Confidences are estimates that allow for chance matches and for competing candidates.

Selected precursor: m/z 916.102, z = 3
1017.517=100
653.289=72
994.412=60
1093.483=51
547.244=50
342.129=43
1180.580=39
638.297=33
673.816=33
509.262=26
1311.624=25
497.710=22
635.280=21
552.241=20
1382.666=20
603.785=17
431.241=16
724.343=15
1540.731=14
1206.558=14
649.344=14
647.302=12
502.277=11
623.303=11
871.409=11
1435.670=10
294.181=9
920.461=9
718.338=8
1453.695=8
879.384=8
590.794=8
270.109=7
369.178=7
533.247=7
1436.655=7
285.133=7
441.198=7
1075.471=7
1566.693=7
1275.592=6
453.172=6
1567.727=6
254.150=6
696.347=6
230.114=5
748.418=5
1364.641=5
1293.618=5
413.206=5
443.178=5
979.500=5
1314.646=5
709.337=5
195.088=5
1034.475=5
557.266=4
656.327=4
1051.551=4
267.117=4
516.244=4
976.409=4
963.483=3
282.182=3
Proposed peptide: HGEEVTPEDVLSAAMYPD[Carbamidomethyl]VFAHFK
ID confidence: 90%
Modified residues: carbamidomethylation on D18; Elemental formula: C124H180N30O39S; Monoisotopic mass: 2745.2745 Da; Cleavages seen: 19 of 23; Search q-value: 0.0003; Protein match: Pyruvate carboxylase, mitochondrial (PC, P11498); Order not shown by the fragments: H1-G2, P7-E8, F23-K24
Fragment assignments:
1017.517=100 = y8
653.289=72 = b6
994.412=60 = b9
1093.483=51 = b10
547.244=50 = b10(2+)
342.129=43 = internal PED
1180.580=39 = y9
638.297=33 = b12-18(2+)
673.816=33 = b13-18(2+)
509.262=26 = y8(2+)
1311.624=25 = y10
497.710=22 = b9(2+)
635.280=21 = b6-18
552.241=20 = b5
1382.666=20 = y11
603.785=17 = b11(2+)
431.241=16 = y3
724.343=15 = internal PD[Carbamidomethyl]VFAH
1540.731=14 = y13
1206.558=14 = b11
649.344=14 = y5
647.302=12 = b12(2+)
502.277=11 = y4
623.303=11 = unassigned
871.409=11 = unassigned
1435.670=10 = b14
294.181=9 = y2
920.461=9 = y7
718.338=8 = b14(2+)
1453.695=8 = y12
879.384=8 = b8
590.794=8 = y9(2+)
270.109=7 = internal PD[Carbamidomethyl]
369.178=7 = internal PD[Carbamidomethyl]V
533.247=7 = unassigned
1436.655=7 = y12-17
285.133=7 = internal HF
441.198=7 = internal PEDV
1075.471=7 = b10-18
1566.693=7 = unassigned
1275.592=6 = b12-18
453.172=6 = b4
1567.727=6 = unassigned
254.150=6 = unassigned
696.347=6 = unassigned
230.114=5 = internal SAA
748.418=5 = y6
1364.641=5 = b13
1293.618=5 = unassigned
413.206=5 = unassigned
443.178=5 = internal TPED
979.500=5 = unassigned
1314.646=5 = unassigned
709.337=5 = b14-18(2+)
195.088=5 = b2
1034.475=5 = unassigned
557.266=4 = unassigned
656.327=4 = unassigned
1051.551=4 = unassigned
267.117=4 = unassigned
516.244=4 = internal PD[Carbamidomethyl]VF
976.409=4 = b9-18
963.483=3 = unassigned
282.182=3 = unassigned

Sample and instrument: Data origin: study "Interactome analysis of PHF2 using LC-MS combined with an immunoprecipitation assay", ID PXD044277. Taxonomy: Homo sapiens. The sample: strain: HepG2; material: cells; genotype: overexpression of Flag/SBP-tagged PHF2; extract: streptavidin affinity pull-down; treatment: bait: Flag/SBP-PHF2. Digestion enzyme: trypsin. Instrument: Q Exactive, HCD.